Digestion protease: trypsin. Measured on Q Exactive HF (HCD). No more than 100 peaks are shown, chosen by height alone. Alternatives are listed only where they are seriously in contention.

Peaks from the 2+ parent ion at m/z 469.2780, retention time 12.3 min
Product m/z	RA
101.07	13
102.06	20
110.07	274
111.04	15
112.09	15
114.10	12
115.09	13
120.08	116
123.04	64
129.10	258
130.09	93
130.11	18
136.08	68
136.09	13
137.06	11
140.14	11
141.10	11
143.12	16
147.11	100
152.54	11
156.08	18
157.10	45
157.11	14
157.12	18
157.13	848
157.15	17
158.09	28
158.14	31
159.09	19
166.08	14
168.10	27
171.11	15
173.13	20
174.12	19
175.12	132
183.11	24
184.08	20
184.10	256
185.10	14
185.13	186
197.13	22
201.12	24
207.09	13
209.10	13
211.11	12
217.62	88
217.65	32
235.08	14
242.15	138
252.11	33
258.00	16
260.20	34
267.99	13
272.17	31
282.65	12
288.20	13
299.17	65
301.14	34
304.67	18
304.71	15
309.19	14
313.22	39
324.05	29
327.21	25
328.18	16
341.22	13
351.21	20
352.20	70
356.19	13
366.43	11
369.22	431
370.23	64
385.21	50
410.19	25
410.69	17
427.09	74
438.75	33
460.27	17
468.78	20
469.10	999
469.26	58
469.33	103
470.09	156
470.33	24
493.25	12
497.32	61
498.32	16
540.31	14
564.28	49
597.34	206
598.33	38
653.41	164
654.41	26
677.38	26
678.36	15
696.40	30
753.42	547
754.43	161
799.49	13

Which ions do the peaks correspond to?
y1 +R (175.12), y2 +P (272.17), y3 +P (369.22), y4 +K[+100.0160] (597.34), y4^2+ (299.17), y5 +V (696.40), y6 +G (753.42), b2 +AI (185.13), b3 +G (242.15), b4 +V (341.22), y1-17 (158.09), y3-18 (351.21), y3-17 (352.20), a2 (157.13), a4 (313.22), precursor-18^2+ (460.27), internal GV-28 (129.10), internal IG-28 (143.12), internal GV (157.10), internal IG (171.11), internal GVK[+100.0160] (385.21), immonium R-17 (112.09), internal GV-28 iso1 (130.11), a2 iso1 (158.14), y3 iso1 (370.23), y6 iso1 (754.43)

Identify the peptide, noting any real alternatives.
AIGVK[+100.0160]PPR, 0.99

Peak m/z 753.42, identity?
mz=753.42; ion=y6; description=the last 6 residues (GVKPPR), charge 1+

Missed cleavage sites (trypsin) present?
Missed sites: 0.

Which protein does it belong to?
Transitional endoplasmic reticulum ATPase (Vcp, Q01853), residues 232 to 239.